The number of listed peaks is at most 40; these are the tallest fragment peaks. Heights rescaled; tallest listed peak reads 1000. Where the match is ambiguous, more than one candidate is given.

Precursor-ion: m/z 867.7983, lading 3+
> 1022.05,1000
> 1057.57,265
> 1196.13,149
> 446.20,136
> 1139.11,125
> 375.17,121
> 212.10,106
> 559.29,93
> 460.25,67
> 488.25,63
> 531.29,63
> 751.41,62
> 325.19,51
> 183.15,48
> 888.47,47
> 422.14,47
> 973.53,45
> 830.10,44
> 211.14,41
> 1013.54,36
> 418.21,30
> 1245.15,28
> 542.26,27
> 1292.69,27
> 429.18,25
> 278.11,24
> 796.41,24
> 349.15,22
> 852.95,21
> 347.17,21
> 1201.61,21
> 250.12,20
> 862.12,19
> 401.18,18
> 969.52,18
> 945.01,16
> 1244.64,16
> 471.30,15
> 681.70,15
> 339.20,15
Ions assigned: a2 183.15; b2 211.14; internal-PN 212.10; internal-NY-28 250.12; internal-NY 278.11; b3 325.19; internal-APGL 339.20; internal-NYA 349.15; internal-PNY 375.17; internal-PNYA 446.20; a4 460.25; b4 488.25; a5 531.29; b5-17 542.26; b5 559.29; y6 751.41; y14^2 796.41; y23^3 830.10; y15^2 852.95; p-17^3 862.12; y16^2 888.47; y17^2 945.01; b19^2 969.52; y18^2 973.53; y19-17^2 1013.54; y19^2 1022.05; y20^2 1057.57; y21^2 1139.11; y22^2 1196.13; y23^2 1244.64; y23^2 13C 1245.15
Top hit: LPNYAPGLAIVQVGGREDSNVYIR, 99%
PTMs: none; Precursor mass error: +0.8 ppm; Intensity explained: 93%; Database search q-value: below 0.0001; Precursor neutral mass: 2600.373 Da

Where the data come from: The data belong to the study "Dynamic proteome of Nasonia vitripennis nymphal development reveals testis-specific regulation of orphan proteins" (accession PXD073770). Origin (species): Nasonia vitripennis. Protein digestion was performed with trypsin. Mass spectrometer: Q Exactive HF.